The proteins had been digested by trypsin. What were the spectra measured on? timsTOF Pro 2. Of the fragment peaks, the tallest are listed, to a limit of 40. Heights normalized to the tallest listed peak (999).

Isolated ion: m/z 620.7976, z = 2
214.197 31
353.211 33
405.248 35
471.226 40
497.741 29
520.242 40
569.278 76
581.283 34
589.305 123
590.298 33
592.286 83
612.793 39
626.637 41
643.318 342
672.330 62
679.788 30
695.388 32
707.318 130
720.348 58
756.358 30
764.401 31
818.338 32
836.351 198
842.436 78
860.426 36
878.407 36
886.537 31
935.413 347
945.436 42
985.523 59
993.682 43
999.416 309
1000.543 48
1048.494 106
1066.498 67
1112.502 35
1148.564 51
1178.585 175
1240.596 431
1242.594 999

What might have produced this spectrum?
KLYEDAQM[Oxidation]AR
Confidence: 99%

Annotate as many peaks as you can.
prec	1240.596
y8-CH4SO	935.413
y6-CH4SO	643.318
y8	999.416
y7	836.351
y6	707.318
y5	592.286
b9	1066.498
b6	720.348
b3	405.248
y9	1112.502
y7-H2O	818.338

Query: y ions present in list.
y5, y6, y7, y8 and y9.